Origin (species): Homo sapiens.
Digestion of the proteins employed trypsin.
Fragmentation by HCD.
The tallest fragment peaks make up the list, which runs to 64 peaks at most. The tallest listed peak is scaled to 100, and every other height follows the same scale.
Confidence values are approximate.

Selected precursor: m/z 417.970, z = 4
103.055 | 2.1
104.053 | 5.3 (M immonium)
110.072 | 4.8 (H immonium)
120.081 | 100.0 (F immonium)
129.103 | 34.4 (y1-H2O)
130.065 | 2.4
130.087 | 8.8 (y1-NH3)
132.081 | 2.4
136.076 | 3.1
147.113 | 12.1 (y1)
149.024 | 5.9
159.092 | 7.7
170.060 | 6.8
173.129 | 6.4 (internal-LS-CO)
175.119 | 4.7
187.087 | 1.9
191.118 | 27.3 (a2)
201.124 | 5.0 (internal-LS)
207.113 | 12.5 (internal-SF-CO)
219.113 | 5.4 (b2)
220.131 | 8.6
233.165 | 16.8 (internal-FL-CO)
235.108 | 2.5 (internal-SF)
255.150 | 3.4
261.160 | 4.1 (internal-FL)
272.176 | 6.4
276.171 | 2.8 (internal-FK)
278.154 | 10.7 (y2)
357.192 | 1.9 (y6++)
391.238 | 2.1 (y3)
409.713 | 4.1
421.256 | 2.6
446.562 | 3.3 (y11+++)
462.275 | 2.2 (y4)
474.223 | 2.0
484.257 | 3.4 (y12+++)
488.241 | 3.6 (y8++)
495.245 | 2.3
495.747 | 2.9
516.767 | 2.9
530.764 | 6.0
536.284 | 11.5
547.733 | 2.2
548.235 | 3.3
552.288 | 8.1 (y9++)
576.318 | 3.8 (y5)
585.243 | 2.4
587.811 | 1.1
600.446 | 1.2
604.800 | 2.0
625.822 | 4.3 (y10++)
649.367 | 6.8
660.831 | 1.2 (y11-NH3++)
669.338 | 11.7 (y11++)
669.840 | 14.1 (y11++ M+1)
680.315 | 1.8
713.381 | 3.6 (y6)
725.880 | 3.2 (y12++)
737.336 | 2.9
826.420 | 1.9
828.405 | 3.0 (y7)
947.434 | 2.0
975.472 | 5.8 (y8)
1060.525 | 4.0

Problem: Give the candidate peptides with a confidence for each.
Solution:
1. AFLSFKFDHNAIMK (prob. 0.99)

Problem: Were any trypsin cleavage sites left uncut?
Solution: Uncut after K6; total 1.

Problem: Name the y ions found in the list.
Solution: y1, y2, y3, y4, y5, y6, y7, y8, y9, y10, y11 and y12.